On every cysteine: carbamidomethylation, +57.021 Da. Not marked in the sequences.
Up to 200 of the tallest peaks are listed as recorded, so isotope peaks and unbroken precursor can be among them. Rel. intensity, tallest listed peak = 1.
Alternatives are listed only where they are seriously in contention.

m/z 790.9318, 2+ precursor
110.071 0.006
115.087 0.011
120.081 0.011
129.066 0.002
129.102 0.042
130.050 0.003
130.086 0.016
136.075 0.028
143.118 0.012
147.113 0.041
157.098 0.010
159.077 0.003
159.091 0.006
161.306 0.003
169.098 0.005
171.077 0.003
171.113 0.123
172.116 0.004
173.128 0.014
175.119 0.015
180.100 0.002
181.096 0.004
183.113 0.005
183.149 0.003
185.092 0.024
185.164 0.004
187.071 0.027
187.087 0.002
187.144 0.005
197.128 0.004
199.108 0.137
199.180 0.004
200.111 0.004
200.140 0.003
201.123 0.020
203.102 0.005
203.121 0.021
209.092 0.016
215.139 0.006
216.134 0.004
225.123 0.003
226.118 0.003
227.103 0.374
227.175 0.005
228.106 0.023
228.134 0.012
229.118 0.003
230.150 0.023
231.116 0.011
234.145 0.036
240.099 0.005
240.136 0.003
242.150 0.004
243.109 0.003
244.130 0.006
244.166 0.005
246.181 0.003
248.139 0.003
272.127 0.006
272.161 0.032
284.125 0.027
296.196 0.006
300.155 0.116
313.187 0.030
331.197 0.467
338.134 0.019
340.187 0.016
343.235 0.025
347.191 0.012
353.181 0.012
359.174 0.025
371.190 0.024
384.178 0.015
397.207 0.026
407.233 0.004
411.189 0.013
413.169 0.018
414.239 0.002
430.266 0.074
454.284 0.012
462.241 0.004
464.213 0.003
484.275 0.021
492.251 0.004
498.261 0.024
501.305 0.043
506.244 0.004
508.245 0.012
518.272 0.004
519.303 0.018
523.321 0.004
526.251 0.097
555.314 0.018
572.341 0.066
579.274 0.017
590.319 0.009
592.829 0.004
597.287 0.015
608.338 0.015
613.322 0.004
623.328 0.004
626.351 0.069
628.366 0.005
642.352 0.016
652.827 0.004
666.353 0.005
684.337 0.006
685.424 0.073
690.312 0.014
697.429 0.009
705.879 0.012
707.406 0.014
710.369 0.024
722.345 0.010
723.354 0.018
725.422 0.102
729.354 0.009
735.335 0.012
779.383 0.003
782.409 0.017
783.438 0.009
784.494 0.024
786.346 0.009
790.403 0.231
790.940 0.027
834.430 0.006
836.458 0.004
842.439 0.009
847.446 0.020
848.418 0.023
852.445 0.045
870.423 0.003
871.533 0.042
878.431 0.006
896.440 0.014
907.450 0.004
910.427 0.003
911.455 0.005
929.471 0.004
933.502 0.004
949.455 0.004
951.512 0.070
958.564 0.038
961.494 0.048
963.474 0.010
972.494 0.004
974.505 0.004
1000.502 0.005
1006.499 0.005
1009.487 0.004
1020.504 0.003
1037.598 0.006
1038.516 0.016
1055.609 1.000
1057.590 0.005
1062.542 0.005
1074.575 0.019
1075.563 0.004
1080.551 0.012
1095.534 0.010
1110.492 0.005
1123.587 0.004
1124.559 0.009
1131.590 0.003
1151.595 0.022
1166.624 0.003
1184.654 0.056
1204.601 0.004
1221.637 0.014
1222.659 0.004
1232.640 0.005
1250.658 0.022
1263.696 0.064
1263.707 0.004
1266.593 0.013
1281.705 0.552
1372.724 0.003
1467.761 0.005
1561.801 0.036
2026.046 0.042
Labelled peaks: 1055.609 (y11); 1281.705 (y13); 331.197 (y3); 227.103 (int EP); 199.108 (int EP-CO); 171.113 (b2); 300.155 (b3); 526.251 (b5); 430.266 (y4); 685.424 (y7); 572.341 (y6); 1263.696 (y13-H2O); 1184.654 (y12); 501.305 (y5); 871.533 (y9); 129.102 (y1-H2O); 147.113 (y1); 958.564 (y10); 234.145 (y2); 272.161 (a3); 313.187 (y3-H2O); 284.125 (int GEP); 187.071 (int GE); 397.207 (b4); 784.494 (y8); 371.190 (int PSSV); 185.092 (int PS); 228.106 (int EP+i); 1151.595 (b12); 1250.658 (b13); 484.275 (y5-NH3); 413.169 (int GEPE); 555.314 (y6-NH3); 519.303 (y11-H2O^2); 209.092 (int EP-H2O); 130.086 (y1-NH3); 597.287 (int PEPSSV); 896.440 (b9); 411.189 (int PEPS); 143.118 (a2); 705.879 (y14^2); 1080.551 (b11); 508.245 (b5-H2O); 157.098 (int PS-CO); 878.431 (b9-H2O); 1037.598 (y11-H2O); 1062.542 (b11-H2O); 1467.761 (y15); 242.150 (int AAV); 200.111 (int EP-CO+i); 216.134 (y2-H2O); 197.128 (int VP); 172.116 (b2+i); 592.829 (y12^2); 159.077 (int GE-CO)
Best hit: LGEPEPSSVLAAVPSK - 99%
Mods: none | Elemental formula: C70H117N17O24 | Calculated monoisotopic mass: 1579.8457 Da | Backbone bonds with an ion: 15 of 15 | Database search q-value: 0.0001 | Precursor neutral mass: 1579.849 Da | Order not fixed by the main ion series: none

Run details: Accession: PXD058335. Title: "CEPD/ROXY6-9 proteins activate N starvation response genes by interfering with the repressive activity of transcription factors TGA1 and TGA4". The sample under study is from Arabidopsis thaliana. Digestion: trypsin. Spectrometer: Q Exactive HF. The software merged each recognised isotope cluster into one peak at charge 1.